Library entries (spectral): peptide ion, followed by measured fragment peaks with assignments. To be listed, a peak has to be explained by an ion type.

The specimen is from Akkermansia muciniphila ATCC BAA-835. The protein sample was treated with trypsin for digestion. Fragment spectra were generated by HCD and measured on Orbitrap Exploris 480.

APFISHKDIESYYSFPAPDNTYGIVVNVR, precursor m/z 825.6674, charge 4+
120.081/16% immonium F
136.076/49% immonium Y
141.102/10% a2
169.097/11% b2
175.119/6% y1
213.087/9% internal-PD
251.104/3% internal-SY
316.166/8% b3
327.130/16% internal-PDN
381.176/5% internal-PAPD
388.231/12% y3
428.177/11% internal-PDNT
429.250/3% b4
487.299/31% y4
495.219/4% internal-PAPDN
569.800/4% b10²⁺
586.367/53% y5
596.267/10% internal-PAPDNT
613.321/4% b11²⁺
664.851/11% y12-H2O²⁺
665.346/15% y12-NH3²⁺
673.858/14% y12²⁺
685.841/4% b12-H2O²⁺
694.847/10% b12²⁺
699.456/14% y6
748.899/6% y14-H2O²⁺
749.399/6% y14-H2O²⁺ isotope
756.473/100% y7
757.896/4% y14²⁺
776.377/11% b13²⁺
794.380/4% b21³⁺
810.890/14% b14-H2O²⁺
819.902/11% b14²⁺
879.436/5% b8-NH3
884.424/12% b15-H2O²⁺
893.430/15% b15²⁺
919.537/40% y8
968.467/5% b17-H2O²⁺
977.471/14% b17²⁺
1009.547/4% b9
1020.587/8% y9
1134.627/5% y10
1138.595/4% b10
1182.057/4% b21-H2O²⁺
1191.056/4% b21²⁺
1225.625/4% b11
1249.645/4% y11
1329.693/4% y12-NH3
1346.707/8% y12
1388.691/4% b12
1785.860/4% b15
Certainty: 0.99

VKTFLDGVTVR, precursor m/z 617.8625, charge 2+
120.081/3% immonium F
175.119/10% y1
201.124/2% internal-VT
211.144/3% b2-NH3
221.128/3% internal-TF-CO
228.171/21% b2
230.150/2% internal-KT
240.134/2% internal-GVT-H2O
249.123/3% internal-TF
258.144/4% internal-GVT
311.208/2% b3-H2O
329.219/7% b3
375.232/5% y3
531.326/28% y5
559.323/5% y10-H2O²⁺
568.328/20% y10²⁺
608.861/8% parent-H2O²⁺
646.353/22% y6
704.399/2% b6
759.438/24% y7
906.505/38% y8
989.543/14% y9-H2O
1007.553/100% y9
1135.642/2% y10
Certainty: 0.99